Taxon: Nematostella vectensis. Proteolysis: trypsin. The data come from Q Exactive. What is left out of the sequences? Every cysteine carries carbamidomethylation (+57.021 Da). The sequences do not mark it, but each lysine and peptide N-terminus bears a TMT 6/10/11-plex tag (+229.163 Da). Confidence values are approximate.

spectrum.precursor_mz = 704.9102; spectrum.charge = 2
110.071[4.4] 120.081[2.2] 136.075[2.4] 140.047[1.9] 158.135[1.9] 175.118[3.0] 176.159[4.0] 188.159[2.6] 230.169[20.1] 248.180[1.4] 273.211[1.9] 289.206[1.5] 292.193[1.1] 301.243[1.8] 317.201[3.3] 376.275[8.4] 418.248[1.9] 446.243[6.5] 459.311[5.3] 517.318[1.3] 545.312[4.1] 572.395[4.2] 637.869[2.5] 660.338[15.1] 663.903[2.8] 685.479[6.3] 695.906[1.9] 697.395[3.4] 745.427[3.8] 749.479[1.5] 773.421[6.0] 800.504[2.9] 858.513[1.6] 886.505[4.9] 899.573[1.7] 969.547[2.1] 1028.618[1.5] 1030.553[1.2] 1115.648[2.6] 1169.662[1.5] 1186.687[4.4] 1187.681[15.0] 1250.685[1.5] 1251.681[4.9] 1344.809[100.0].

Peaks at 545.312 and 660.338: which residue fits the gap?
They sit 115.026 apart, and that matches aspartate (D) (residue mass 115.027).

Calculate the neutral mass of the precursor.
Using (m/z − 1.00728) × 2, the mass is 1407.806 Da.

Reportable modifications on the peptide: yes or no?
Yes. What should be reported: oxidation on M7.

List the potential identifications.
SEVDILM(+15.99)K (confidence 0.99)

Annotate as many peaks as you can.
230.169 is tag ion | 289.206 is a1 | 317.201 is b1 | 376.275 is y1 | 418.248 is a2 | 446.243 is b2 | 459.311 is y2-CH4SO | 517.318 is a3 | 545.312 is b3 | 572.395 is y3-CH4SO | 660.338 is b4 | 685.479 is y4-CH4SO | 695.906 is prec-H2O^2 | 745.427 is a5 | 749.479 is y4 | 773.421 is b5 | 800.504 is y5-CH4SO | 858.513 is a6 | 886.505 is b6 | 899.573 is y6-CH4SO | 969.547 is b7-CH4SO | 1028.618 is y7-CH4SO

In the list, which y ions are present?
y1 and y4.